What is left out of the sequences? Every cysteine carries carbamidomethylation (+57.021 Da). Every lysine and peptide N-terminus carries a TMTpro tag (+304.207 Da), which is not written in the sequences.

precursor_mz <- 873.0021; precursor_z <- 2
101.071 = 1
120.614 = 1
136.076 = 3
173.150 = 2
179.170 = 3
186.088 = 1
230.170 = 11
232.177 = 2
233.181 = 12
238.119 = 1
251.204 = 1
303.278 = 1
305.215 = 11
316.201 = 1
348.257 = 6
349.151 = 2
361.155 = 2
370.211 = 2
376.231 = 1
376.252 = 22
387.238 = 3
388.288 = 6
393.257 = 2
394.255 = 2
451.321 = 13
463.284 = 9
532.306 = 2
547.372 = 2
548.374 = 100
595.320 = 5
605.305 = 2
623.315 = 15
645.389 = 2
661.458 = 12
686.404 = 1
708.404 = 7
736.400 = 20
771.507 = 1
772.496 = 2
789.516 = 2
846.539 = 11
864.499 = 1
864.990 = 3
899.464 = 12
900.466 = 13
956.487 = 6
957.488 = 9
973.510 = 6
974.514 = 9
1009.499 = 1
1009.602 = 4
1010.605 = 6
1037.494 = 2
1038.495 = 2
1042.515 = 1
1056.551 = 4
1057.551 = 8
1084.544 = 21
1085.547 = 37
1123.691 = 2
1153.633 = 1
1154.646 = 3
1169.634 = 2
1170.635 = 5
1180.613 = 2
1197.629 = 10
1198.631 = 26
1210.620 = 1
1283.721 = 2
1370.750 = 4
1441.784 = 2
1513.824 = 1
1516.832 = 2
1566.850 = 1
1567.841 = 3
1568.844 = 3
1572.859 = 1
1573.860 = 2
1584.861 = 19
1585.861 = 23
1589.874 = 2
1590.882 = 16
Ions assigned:
- immonium Q, 101.07
- immonium Y, 136.08
- internal GQ, 186.09
- whole tag, 305.22
- a1, 348.26
- internal YGQ, 349.15
- internal SCL, 361.16
- b1, 376.25
- y1, 451.32
- b2, 463.28
- y2, 548.37
- a3, 595.32
- b3-H2O, 605.31
- b3, 623.32
- y3, 661.46
- a4, 708.40
- b4, 736.40
- y4-H2O, 771.51
- y4-NH3, 772.50
- y4, 789.52
- y5, 846.54
- b5, 899.46
- b5 isotope, 900.47
- b6, 956.49
- y6, 1009.60
- a7, 1056.55
- b7, 1084.54
- a8, 1169.63
- b8, 1197.63
First choice: ASCLYGQLPK, probability 0.99
PTMs: only the fixed ones
Precursor error: +3.3 ppm
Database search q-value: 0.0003
Protein's organism: Homo sapiens
Neutral mass: 1743.990 Da
Residues whose order the peaks leave open: none

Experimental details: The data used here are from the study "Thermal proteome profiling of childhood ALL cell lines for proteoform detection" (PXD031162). Taxon: Homo sapiens. The sample: material: cells; health: childhood B cell precursor acute lymphoblastic leukemia; extract: soluble protein after heat treatment; fraction: 57. Enzymatic digestion was performed using trypsin. Instrument: Q Exactive HF, HCD.